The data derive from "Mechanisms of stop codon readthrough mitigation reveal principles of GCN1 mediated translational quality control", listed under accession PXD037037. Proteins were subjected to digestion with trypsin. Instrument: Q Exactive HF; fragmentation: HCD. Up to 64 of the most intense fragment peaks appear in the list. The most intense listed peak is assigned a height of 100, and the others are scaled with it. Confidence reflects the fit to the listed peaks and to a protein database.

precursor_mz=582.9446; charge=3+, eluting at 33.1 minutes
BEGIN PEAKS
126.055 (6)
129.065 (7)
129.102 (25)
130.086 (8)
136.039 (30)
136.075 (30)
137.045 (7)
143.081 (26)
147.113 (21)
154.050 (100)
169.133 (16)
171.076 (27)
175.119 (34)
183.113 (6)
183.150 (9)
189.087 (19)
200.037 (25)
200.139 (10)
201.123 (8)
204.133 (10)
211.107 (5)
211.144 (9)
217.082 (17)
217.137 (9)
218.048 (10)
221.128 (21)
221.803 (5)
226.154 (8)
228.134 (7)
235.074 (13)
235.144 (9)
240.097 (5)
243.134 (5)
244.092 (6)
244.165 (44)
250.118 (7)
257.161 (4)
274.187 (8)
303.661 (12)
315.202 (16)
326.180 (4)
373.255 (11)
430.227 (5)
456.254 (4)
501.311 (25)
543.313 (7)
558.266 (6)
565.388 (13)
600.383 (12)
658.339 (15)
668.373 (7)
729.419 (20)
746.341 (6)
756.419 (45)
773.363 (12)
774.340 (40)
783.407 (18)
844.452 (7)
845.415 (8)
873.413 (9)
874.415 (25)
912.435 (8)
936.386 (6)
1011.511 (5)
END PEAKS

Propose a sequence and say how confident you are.
1) SETRENGVTDDLDAPK, probability 90%

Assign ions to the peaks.
m/z 244.17: y2
m/z 774.34: b7
m/z 874.42: y8
m/z 129.10: y1-H2O
m/z 147.11: y1
m/z 189.09: a2
m/z 217.08: b2
m/z 315.20: y3
m/z 658.34: y6
m/z 773.36: y7
m/z 873.41: b8
m/z 226.15: y2-H2O
m/z 130.09: y1-NH3
m/z 845.42: a8
m/z 543.31: y5
m/z 746.34: a7
m/z 430.23: y4

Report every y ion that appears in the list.
y1, y2, y3, y4, y5, y6, y7 and y8.